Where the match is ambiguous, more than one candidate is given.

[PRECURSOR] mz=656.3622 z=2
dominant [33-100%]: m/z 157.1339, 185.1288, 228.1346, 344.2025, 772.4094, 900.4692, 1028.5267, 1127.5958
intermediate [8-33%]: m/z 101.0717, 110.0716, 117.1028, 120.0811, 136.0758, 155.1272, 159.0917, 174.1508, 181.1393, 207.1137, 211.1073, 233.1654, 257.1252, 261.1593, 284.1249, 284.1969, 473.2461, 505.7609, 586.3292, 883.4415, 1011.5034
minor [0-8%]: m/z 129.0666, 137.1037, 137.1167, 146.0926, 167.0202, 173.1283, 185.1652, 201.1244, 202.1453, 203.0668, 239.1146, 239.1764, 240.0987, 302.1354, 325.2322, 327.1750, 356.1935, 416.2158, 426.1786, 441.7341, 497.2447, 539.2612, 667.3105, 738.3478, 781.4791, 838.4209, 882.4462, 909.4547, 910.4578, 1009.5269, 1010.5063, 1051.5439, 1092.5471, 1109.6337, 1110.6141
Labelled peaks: 157.1339 = a_2; 185.1288 = b_2; 900.4692 = y_6; 772.4094 = y_5; 1028.5267 = y_7; 1127.5958 = y_8; 344.2025 = y_2; 228.1346 = int VQ; 586.3292 = y_4; 473.2461 = y_3; 1011.5034 = y_7-NH3; 505.7609 = y_7-H2O^2; 181.1393 = y_1; 883.4415 = y_6-NH3; 101.0717 = immonium Q; 159.0917 = immonium W; 284.1969 = b_3; 136.0758 = immonium Y; 257.1252 = int QQ; 356.1935 = int VQQ; 327.1750 = y_2-NH3; 441.7341 = y_6-H2O^2
Peptide matches:
#1 AIVQQWLEYR(+6.02)	0.99
PTMs: a heavy SILAC label on R10 | Molecular formula: C55[13C]6H92N16O16 | Theoretical neutral mass: 1310.7078 Da | Precursor mass error: +1.5 ppm | Explained intensity: 69% | Backbone bonds with an ion: 8 of 9 | Organism: Homo sapiens | Precursor neutral mass: 1310.710 Da | Residues the ladder does not order: A1-I2

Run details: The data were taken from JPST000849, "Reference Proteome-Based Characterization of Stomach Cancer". Derived from Homo sapiens. Quantitative proteomic characterization of stomach (gastric) cancer cell lines using a SILAC-labelled reference proteome as an internal standard. Several gastric cancer cell lines (SNU-1, SNU-5, SNU-16, MKN-45, MKN-74) were analysed with replicates and peptide fractionation. Sample conditions: strain: SNU-1; material: cells; health: stomach cancer; fraction: fraction 7. enzyme=trypsin. Measured on Q Exactive (HCD).